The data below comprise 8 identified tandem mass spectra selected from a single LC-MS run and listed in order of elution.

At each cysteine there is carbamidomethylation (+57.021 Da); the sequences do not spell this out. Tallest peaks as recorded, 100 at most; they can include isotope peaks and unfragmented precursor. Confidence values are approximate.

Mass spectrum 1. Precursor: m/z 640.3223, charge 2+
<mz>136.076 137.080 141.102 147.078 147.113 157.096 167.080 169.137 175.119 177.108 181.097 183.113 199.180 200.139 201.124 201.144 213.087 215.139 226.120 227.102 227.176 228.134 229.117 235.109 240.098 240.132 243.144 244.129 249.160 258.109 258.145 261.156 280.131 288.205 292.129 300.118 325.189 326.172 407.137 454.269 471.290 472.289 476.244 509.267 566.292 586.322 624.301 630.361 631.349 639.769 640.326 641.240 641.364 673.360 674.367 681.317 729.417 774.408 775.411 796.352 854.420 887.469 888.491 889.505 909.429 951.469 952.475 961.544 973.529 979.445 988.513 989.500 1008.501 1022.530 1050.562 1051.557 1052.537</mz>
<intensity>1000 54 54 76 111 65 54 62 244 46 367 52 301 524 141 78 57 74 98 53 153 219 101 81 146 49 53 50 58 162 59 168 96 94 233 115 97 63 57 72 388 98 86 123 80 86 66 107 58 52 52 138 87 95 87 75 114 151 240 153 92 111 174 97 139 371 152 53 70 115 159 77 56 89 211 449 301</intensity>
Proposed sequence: YQTGMIDPLNK (confidence 0.99)
Chemical formula: C56H90N14O18S | Precursor neutral mass: 1278.630 Da
Fragment ions: 136.076 -> Y immonium | 137.080 -> Y immonium iso1 | 147.113 -> y(1) | 243.144 -> y(2)-H2O | 244.129 -> y(2)-NH3 | 261.156 -> y(2) | 292.129 -> b(2) | 325.189 -> PLN internal | 326.172 -> IDP internal | 454.269 -> y(4)-NH3 | 471.290 -> y(4) | 472.289 -> y(4) iso1 | 586.322 -> y(5) | 887.469 -> y(8) | 988.513 -> y(9)

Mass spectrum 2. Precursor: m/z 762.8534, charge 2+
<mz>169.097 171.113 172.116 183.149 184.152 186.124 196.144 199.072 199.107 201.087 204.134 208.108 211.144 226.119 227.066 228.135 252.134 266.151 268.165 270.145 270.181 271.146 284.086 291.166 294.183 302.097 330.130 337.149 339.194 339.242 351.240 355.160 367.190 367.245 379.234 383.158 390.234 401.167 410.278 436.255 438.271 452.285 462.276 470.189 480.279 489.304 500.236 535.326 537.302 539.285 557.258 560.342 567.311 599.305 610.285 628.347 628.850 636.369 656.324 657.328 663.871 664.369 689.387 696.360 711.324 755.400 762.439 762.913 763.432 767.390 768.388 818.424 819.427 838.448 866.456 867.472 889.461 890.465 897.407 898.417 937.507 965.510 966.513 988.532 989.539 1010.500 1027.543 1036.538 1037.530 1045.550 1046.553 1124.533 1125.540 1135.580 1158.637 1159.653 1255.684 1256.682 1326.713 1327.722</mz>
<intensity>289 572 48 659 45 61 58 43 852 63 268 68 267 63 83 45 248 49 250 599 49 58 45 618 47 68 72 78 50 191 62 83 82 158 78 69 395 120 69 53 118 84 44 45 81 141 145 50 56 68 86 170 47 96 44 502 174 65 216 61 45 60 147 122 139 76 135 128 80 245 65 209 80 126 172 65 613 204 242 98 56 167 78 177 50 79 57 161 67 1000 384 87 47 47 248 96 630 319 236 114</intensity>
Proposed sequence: EDGVNIWGDGSTFK (confidence 0.90)
Chemical formula: C67H97N17O24 | Precursor neutral mass: 1523.692 Da
Fragment ions: 227.066 -> b(2)-H2O | 284.086 -> b(3)-H2O | 294.183 -> y(2) | 302.097 -> b(3) | 383.158 -> b(4)-H2O | 401.167 -> b(4) | 539.285 -> y(5) | 610.285 -> b(6)-H2O | 711.324 -> y(7) | 897.407 -> y(8) | 898.417 -> y(8) iso1 | 1010.500 -> y(9) | 1124.533 -> y(10) | 1125.540 -> y(10) iso1
Likely interfering peptide: TPAPIGVAEEAVVSGK [z=2] - 199.107 -> b(2) | 204.134 -> y(2) | 270.145 -> b(3) | 291.166 -> y(3) | 390.234 -> y(4) | 480.279 -> b(5) | 489.304 -> y(5) | 537.302 -> b(6) | 560.342 -> y(6) | 636.369 -> b(7) | 818.424 -> y(8) | 889.461 -> y(9) | 988.532 -> y(10) | 1045.550 -> y(11) | 1158.637 -> y(12) | 1255.684 -> y(13) | 1326.713 -> y(14)

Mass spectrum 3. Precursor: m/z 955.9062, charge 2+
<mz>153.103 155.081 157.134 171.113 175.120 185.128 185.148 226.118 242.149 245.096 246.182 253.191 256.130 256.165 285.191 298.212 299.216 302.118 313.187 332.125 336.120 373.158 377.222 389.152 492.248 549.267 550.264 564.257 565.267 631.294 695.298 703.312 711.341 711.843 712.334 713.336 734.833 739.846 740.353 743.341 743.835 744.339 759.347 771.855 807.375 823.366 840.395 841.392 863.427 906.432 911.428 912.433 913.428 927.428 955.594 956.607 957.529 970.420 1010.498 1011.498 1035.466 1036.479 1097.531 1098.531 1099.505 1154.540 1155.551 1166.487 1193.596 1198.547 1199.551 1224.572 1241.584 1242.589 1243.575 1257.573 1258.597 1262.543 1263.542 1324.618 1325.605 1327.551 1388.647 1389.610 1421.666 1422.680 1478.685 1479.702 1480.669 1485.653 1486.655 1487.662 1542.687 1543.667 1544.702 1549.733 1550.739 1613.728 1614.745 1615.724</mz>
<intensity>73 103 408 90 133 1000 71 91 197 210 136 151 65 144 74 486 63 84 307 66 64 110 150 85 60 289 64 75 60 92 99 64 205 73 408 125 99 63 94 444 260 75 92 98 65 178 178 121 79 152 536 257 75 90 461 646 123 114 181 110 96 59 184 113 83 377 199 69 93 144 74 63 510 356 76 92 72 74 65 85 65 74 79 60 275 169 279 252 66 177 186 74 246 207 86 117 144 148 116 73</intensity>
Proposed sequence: AVSDFEYEFQMAGM(ox)NR (confidence 0.90)
Chemical formula: C82H119N21O28S2 | Precursor neutral mass: 1909.798 Da
Fragment ions: 153.103 -> b(2)-H2O | 171.113 -> b(2) | 175.120 -> y(1) | 564.257 -> y(5) | 695.298 -> y(6) | 823.366 -> y(7) | 906.432 -> y(8)-CH4SO | 970.420 -> y(8) | 1035.466 -> y(9)-CH4SO | 1036.479 -> y(9)-CH4SO iso1 | 1262.543 -> y(10) | 1263.542 -> y(10) iso1
Likely interfering peptide: IAIAGPM(ox)SGSVAQYGDMVK [z=2] - 185.128 -> b(2) | 246.182 -> y(2) | 298.212 -> b(3) | 377.222 -> y(3) | 492.248 -> y(4) | 712.334 -> y(6) | 840.395 -> y(7) | 911.428 -> y(8) | 1010.498 -> y(9) | 1097.531 -> y(10) | 1241.584 -> y(12) | 1613.728 -> y(16)

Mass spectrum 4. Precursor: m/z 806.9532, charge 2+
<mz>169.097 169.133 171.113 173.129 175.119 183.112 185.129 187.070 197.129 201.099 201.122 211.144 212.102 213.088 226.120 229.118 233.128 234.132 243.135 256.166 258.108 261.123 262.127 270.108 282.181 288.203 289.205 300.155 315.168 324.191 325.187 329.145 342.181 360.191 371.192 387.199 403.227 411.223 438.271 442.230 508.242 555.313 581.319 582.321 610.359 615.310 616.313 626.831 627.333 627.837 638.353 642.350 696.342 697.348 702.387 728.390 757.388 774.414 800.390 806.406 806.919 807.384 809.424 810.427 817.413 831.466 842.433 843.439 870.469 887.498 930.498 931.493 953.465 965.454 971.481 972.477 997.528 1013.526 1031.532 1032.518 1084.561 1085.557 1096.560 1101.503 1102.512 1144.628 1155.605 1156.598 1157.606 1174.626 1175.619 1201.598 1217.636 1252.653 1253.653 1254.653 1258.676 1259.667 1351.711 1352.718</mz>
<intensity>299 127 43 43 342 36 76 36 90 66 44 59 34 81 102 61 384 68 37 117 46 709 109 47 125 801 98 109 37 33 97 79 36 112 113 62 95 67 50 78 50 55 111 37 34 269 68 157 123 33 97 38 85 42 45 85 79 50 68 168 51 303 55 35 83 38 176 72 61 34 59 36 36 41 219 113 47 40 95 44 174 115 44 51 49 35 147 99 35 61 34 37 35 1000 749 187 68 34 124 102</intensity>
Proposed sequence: GVVVNIEATVQSIQR (confidence 0.90)
Chemical formula: C69H121N21O23 | Precursor neutral mass: 1611.892 Da
Fragment ions: 175.119 -> y(1) | 256.166 -> b(3) | 831.466 -> y(7) | 1013.526 -> y(9)-H2O | 1144.628 -> y(10) | 1258.676 -> y(11)
Likely interfering peptide: YPVPAIENLPDDIR [z=2] - 261.123 -> b(2) | 288.203 -> y(2) | 360.191 -> b(3) | 403.227 -> y(3) | 615.310 -> y(5) | 728.390 -> y(6) | 842.433 -> y(7) | 971.481 -> y(8) | 997.528 -> b(9) | 1084.561 -> y(9) | 1155.605 -> y(10) | 1252.653 -> y(11) | 1351.711 -> y(12)

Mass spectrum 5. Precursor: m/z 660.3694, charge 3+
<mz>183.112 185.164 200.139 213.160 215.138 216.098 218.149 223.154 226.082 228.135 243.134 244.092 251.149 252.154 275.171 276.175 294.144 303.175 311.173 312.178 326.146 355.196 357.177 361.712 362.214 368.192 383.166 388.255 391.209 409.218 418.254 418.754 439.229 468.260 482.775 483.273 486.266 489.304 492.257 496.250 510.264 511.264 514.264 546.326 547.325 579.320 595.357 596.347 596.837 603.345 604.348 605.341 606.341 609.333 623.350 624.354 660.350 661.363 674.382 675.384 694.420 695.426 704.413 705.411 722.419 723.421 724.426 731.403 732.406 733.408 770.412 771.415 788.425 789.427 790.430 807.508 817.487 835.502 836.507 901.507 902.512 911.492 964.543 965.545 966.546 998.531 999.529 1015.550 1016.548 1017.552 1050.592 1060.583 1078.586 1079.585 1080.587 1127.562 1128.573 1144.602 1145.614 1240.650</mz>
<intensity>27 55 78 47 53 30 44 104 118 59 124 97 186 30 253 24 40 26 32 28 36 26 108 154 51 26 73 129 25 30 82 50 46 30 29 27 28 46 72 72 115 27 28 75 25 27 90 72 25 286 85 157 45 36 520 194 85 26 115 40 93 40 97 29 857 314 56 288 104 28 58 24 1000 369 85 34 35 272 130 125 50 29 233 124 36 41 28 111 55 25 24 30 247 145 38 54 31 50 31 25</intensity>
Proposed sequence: HLGTTIVIENLGGAGGTIGAK (confidence 0.99)
Chemical formula: C86H147N25O28 | Precursor neutral mass: 1978.086 Da
Fragment ions: 185.164 -> IV-CO internal | 200.139 -> y(2)-H2O | 213.160 -> IV internal | 215.138 -> TI internal | 216.098 -> GGT internal | 218.149 -> y(2) | 223.154 -> a(2) | 226.082 -> EN-H2O internal | 228.135 -> NL internal | 243.134 -> IE internal | 244.092 -> EN internal | 251.149 -> b(2) | 252.154 -> b(2) iso1 | 275.171 -> y(3) | 276.175 -> y(3) iso1 | 303.175 -> b(6)-H2O++ | 357.177 -> IEN internal | 361.712 -> b(7)++ | 362.214 -> b(7)++ iso1 | 388.255 -> y(4) | 391.209 -> b(4)-H2O | 409.218 -> b(4) | 418.254 -> b(8)++ | 418.754 -> b(8)++ iso1 | 482.775 -> b(9)++ | 483.273 -> b(9)++ iso1 | 489.304 -> y(5) | 492.257 -> b(5)-H2O | 510.264 -> b(5) | 511.264 -> b(5) iso1 | 546.326 -> y(6) | 547.325 -> y(6) iso1 | 595.357 -> a(6) | 603.345 -> y(7) | 604.348 -> y(7) iso1 | 605.341 -> b(6)-H2O | 606.341 -> b(6)-H2O iso1 | 623.350 -> b(6) | 624.354 -> b(6) iso1 | 674.382 -> y(8) | 675.384 -> y(8) iso1 | 694.420 -> a(7) | 695.426 -> a(7) iso1 | 704.413 -> b(7)-H2O | 705.411 -> b(7)-H2O iso1 | 722.419 -> b(7) | 723.421 -> b(7) iso1 | 724.426 -> b(7) iso2 | 731.403 -> y(9) | 732.406 -> y(9) iso1 | 733.408 -> y(9) iso2 | 770.412 -> y(10)-H2O | 771.415 -> y(10)-H2O iso1 | 788.425 -> y(10) | 789.427 -> y(10) iso1 | 790.430 -> y(10) iso2 | 807.508 -> a(8) | 817.487 -> b(8)-H2O | 835.502 -> b(8) | 836.507 -> b(8) iso1 | 901.507 -> y(11) | 902.512 -> y(11) iso1 | 964.543 -> b(9) | 965.545 -> b(9) iso1 | 966.546 -> b(9) iso2 | 998.531 -> y(12)-NH3 | 999.529 -> y(12)-NH3 iso1 | 1015.550 -> y(12) | 1016.548 -> y(12) iso1 | 1017.552 -> y(12) iso2 | 1050.592 -> a(10) | 1060.583 -> b(10)-H2O | 1078.586 -> b(10) | 1079.585 -> b(10) iso1 | 1080.587 -> b(10) iso2 | 1127.562 -> y(13)-NH3 | 1128.573 -> y(13)-NH3 iso1 | 1144.602 -> y(13) | 1145.614 -> y(13) iso1 | 1240.650 -> y(14)-NH3

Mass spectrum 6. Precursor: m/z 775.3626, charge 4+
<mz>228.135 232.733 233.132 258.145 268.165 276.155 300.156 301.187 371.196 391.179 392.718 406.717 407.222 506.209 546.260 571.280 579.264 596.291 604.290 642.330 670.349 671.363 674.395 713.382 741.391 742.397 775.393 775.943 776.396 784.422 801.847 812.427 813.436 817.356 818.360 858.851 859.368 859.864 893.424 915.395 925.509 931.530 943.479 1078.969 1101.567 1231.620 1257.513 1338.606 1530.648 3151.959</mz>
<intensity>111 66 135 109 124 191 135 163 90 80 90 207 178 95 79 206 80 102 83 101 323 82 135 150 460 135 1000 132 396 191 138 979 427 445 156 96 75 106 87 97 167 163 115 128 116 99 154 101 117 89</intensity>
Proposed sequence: DRDAIVAALADGTIDALCSDHTPVDDDEK (confidence 0.90)
Chemical formula: C127H204N36O52S | Precursor neutral mass: 3097.421 Da
Fragment ions: 258.145 -> y(2)-H2O | 276.155 -> y(2) | 300.156 -> DAI internal | 371.196 -> b(7)++ | 391.179 -> y(3) | 406.717 -> b(8)++ | 407.222 -> b(8)++ iso1 | 506.209 -> y(4) | 571.280 -> b(5) | 670.349 -> b(6) | 741.391 -> b(7) | 742.397 -> b(7) iso1 | 812.427 -> b(8) | 813.436 -> b(8) iso1 | 817.356 -> y(7) | 818.360 -> y(7) iso1 | 858.851 -> y(15)++ | 915.395 -> y(16)++ | 925.509 -> b(9) | 1257.513 -> y(11) | 1530.648 -> y(13)

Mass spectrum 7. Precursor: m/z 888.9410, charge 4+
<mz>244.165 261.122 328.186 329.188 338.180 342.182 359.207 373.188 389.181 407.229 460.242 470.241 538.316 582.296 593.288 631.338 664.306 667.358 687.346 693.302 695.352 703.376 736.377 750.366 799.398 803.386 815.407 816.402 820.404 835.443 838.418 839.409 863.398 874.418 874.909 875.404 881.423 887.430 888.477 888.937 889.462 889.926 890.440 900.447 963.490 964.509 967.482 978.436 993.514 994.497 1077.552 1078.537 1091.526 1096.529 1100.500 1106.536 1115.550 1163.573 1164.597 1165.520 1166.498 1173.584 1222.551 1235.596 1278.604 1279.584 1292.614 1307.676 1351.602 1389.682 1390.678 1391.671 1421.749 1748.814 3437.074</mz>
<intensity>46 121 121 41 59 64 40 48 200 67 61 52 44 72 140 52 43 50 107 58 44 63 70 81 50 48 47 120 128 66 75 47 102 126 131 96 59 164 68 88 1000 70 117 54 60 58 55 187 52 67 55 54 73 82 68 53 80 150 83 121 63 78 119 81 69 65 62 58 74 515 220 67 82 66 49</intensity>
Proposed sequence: IEVLCHELTVLNPSVTPPFQLDDDNLSETTR (confidence 0.90)
Chemical formula: C154H246N40O54S | Precursor neutral mass: 3551.735 Da
Fragment ions: 359.207 -> y(3)-H2O | 593.288 -> y(5) | 803.386 -> y(7)-NH3 | 820.404 -> y(7) | 863.398 -> b(7)-H2O | 874.418 -> y(15)++ | 881.423 -> b(7) | 994.497 -> b(8) | 1077.552 -> b(9)-H2O | 1165.520 -> y(10) | 1278.604 -> y(11) | 1421.749 -> b(12)

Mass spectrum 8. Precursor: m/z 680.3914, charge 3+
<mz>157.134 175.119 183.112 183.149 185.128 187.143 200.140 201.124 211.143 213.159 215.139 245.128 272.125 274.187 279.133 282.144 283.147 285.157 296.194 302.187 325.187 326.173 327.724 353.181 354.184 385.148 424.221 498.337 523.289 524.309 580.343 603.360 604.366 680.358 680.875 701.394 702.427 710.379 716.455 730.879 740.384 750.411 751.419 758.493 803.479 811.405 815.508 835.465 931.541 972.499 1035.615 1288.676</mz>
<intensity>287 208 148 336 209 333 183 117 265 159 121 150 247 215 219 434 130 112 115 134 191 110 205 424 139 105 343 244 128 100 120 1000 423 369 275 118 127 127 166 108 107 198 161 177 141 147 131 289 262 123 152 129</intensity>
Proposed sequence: IAGSLHMTIQTAVLIETLK (confidence 0.90)
Chemical formula: C91H159N23O27S | Precursor neutral mass: 2038.152 Da
Fragment ions: 157.134 -> a(2) | 185.128 -> b(2) | 302.187 -> y(5)++ | 603.360 -> y(5) | 604.366 -> y(5) iso1 | 710.379 -> b(7) | 716.455 -> y(6) | 811.405 -> b(8) | 815.508 -> y(7)

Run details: The material is from Cupriavidus metallidurans CH34. Recorded for this sample: medium: Tris-buffered mineral salt medium with sodium gluconate. Proteolysis was carried out with trypsin. The instrument was Orbitrap Exploris 480, and the fragmentation method was HCD.